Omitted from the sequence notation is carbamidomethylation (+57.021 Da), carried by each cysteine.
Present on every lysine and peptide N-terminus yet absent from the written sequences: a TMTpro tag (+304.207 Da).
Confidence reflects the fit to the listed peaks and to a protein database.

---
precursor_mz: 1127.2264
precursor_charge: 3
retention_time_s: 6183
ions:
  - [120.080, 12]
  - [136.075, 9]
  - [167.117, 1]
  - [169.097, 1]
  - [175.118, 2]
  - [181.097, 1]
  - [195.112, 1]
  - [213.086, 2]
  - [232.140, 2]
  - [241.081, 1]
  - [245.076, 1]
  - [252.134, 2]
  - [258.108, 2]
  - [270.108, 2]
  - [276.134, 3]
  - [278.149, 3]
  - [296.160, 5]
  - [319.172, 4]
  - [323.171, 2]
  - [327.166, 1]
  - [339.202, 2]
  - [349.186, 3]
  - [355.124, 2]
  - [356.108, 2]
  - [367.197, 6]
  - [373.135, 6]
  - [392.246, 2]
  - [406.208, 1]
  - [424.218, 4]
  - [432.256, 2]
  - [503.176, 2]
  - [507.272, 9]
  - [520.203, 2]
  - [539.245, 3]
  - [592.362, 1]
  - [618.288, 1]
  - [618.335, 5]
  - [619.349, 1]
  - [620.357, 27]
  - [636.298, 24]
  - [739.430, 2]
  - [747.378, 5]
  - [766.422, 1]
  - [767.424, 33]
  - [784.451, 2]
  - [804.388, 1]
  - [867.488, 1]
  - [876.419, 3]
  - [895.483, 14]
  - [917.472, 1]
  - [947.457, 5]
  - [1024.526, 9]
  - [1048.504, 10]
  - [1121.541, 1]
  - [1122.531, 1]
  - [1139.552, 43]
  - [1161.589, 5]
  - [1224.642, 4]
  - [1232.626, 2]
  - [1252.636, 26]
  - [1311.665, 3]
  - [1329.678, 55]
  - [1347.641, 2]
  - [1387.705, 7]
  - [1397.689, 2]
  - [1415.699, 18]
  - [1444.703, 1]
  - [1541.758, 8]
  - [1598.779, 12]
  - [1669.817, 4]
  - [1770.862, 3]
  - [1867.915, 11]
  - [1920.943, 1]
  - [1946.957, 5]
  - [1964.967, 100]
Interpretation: SDLFQEDLYPPTAGPDPALTAEEWLSGR - almost certain
Mods: only the fixed ones
Monoisotopic mass: 3378.6581 Da
Backbone bonds with an ion: 27 of 27
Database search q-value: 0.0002
From protein: Coronin-1A (Coro1a, Q91ZN1)
Residues the ladder does not order: none
Ion assignments:
* 175.12 = y1
* 232.14 = y2
* 319.17 = y3
* 432.26 = y4
* 618.34 = y5
* 747.38 = y6
* 876.42 = y7
* 947.46 = y8
* 1048.50 = y9
* 1161.59 = y10
* 1232.63 = y11
* 1329.68 = y12
* 1444.70 = y13
* 1541.76 = y14
* 1598.78 = y15
* 1669.82 = y16
* 1770.86 = y17
* 1867.92 = y18
* 1964.97 = y19
* 392.25 = b1
* 507.27 = b2
* 620.36 = b3
* 767.42 = b4
* 895.48 = b5
* 1024.53 = b6
* 1139.55 = b7
* 1252.64 = b8
* 1415.70 = b9
* 1311.67 = y12-H2O
* 1946.96 = y19-H2O
* 1122.53 = b7-NH3
* 1397.69 = b9-H2O
* 592.36 = a3
* 739.43 = a4
* 867.49 = a5
* 1224.64 = a8
* 1387.71 = a9
* 1121.54 = precursor-NH3^3
* 167.12 = int PP-CO
* 169.10 = int PA
* 195.11 = int PP
* 213.09 = int PD
* 245.08 = int ED
* 258.11 = int QE
* 270.11 = int GPD
* 276.13 = int FQ
* 278.15 = int PPT-H2O
* 296.16 = int PPT
* 327.17 = int PTAG
* 355.12 = int QED-H2O
* 367.20 = int PPTA
* 373.14 = int QED
* 424.22 = int PPTAG
* 520.20 = int FQED
* 539.25 = int PTAGPD
* 120.08 = Imm-F
* 136.08 = Imm-Y

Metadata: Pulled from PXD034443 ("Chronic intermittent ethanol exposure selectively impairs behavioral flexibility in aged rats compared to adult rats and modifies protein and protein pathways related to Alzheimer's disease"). The sample was taken from Rattus norvegicus. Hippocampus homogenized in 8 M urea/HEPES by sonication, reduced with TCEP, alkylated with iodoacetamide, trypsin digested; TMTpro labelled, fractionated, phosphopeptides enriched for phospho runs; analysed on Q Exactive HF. Recorded for this sample: material: hippocampus; time: aged (70 weeks old at start); tmt mix: ethanol gavage and water gavage rats; fraction: 17. Digested with trypsin. Mass spectrometer: Q Exactive HF.